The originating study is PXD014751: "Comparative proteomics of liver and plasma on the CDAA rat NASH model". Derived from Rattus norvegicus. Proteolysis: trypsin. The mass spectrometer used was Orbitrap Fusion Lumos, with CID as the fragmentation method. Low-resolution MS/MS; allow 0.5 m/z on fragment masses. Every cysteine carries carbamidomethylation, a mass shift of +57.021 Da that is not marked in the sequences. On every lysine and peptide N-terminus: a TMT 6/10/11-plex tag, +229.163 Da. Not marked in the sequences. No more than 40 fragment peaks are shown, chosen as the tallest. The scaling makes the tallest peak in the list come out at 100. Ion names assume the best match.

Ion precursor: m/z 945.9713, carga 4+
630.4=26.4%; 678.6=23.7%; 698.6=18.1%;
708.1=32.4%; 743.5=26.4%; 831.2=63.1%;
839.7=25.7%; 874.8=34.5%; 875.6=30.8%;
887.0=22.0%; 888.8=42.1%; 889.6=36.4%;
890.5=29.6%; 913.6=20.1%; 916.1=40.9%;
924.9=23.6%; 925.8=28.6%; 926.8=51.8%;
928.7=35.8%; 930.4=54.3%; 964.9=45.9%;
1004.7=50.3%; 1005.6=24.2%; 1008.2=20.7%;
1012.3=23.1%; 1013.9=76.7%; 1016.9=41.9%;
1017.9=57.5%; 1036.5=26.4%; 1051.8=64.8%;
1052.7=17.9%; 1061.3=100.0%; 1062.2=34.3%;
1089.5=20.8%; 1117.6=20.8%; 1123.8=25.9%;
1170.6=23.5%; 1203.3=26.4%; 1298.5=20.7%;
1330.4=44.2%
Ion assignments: 630.4 -> y5, 743.5 -> y6 +I, 890.5 -> y7 +F, 1117.6 -> y9 +IN, 1123.8 -> y19^2+, 916.1 -> y24^3+, 1036.5 -> b8, 1061.3 -> b18^2+, 888.8 -> b23^3+, 926.8 -> b24^3+ +I, 1013.9 -> b26^3+ +NF, 1203.3 -> b31^3+
Sequence: M(ox)TIAGTTDSPTDVTHHPIPSEDDINFILNEVR (probable, 90%)
Modifications: oxidation on M1
Theoretical neutral mass: 3779.8515 Da
Mass error: +1.2 ppm
Share of listed intensity explained: 34%
Bond coverage: 9 of 31
Protein match: Glycerol-3-phosphate dehydrogenase, mitochondrial (Gpd2, P35571)
Location: 349-380
Organism: Rattus norvegicus
Neutral mass: 3779.856 Da
Stretches of unproven order: M1-D8, S9-V13, T14-I18, P19-D23, L28-V31